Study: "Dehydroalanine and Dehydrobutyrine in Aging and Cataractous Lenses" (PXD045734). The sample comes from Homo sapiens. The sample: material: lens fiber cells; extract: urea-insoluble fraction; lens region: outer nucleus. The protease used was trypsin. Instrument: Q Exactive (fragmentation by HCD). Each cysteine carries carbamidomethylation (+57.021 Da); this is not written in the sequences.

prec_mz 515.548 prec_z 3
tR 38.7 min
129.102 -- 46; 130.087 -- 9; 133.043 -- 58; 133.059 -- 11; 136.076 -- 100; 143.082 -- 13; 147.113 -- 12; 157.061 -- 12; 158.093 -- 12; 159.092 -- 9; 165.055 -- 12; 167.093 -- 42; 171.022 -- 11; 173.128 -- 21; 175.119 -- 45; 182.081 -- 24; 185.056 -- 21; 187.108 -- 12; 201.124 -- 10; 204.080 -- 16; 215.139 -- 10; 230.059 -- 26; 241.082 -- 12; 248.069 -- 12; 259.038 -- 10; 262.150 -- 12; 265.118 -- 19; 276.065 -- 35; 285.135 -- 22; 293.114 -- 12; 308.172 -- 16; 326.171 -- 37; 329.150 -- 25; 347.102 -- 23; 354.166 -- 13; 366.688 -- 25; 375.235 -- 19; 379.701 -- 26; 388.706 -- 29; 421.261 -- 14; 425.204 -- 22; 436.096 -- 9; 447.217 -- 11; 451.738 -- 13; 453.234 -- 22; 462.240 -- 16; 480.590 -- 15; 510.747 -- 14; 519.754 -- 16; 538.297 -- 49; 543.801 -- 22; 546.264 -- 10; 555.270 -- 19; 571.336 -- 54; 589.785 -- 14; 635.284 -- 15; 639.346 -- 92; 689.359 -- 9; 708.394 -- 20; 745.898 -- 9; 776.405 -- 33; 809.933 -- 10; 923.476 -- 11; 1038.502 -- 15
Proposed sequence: CDCADFHTYLSR
P(correct): 0.99
Close rivals: none
Formula: C64H93N19O22S2; Monoisotopic mass: 1543.6184 Da; Share of listed intensity explained: 54%; Bond coverage: 10 of 11; Protein: Gamma-crystallin S (CRYGS, P22914); Residues: 25-36; Residues whose order the peaks leave open: C1-D2
Peaks accounted for:
129.102 -- 46 "none"; 130.087 -- 9 "none"; 133.043 -- 58 "a1"; 133.059 -- 11 "none"; 136.076 -- 100 "Imm-Y"; 143.082 -- 13 "none"; 147.113 -- 12 "none"; 157.061 -- 12 "none"; 158.093 -- 12 "y1-NH3"; 159.092 -- 9 "none"; 165.055 -- 12 "none"; 167.093 -- 42 "none"; 171.022 -- 11 "none"; 173.128 -- 21 "int(LS-CO)"; 175.119 -- 45 "y1"; 182.081 -- 24 "none"; 185.056 -- 21 "none"; 187.108 -- 12 "none"; 201.124 -- 10 "int(LS)"; 204.080 -- 16 "none"; 215.139 -- 10 "none"; 230.059 -- 26 "none"; 241.082 -- 12 "none"; 248.069 -- 12 "a2"; 259.038 -- 10 "none"; 262.150 -- 12 "y2"; 265.118 -- 19 "int(TY)"; 276.065 -- 35 "b2"; 285.135 -- 22 "int(FH)"; 293.114 -- 12 "none"; 308.172 -- 16 "none"; 326.171 -- 37 "none"; 329.150 -- 25 "none"; 347.102 -- 23 "int(DCA)"; 354.166 -- 13 "none"; 366.688 -- 25 "none"; 375.235 -- 19 "y3"; 379.701 -- 26 "y6-H2O^2+"; 388.706 -- 29 "y6^2+"; 421.261 -- 14 "none"; 425.204 -- 22 "none"; 436.096 -- 9 "b3"; 447.217 -- 11 "none"; 451.738 -- 13 "none"; 453.234 -- 22 "y7-H2O^2+"; 462.240 -- 16 "y7^2+"; 480.590 -- 15 "none"; 510.747 -- 14 "y8-H2O^2+"; 519.754 -- 16 "y8^2+"; 538.297 -- 49 "y4"; 543.801 -- 22 "none"; 546.264 -- 10 "y9-H2O^2+"; 555.270 -- 19 "y9^2+"; 571.336 -- 54 "none"; 589.785 -- 14 "none"; 635.284 -- 15 "y10^2+"; 639.346 -- 92 "y5"; 689.359 -- 9 "none"; 708.394 -- 20 "none"; 745.898 -- 9 "none"; 776.405 -- 33 "y6"; 809.933 -- 10 "none"; 923.476 -- 11 "y7"; 1038.502 -- 15 "y8"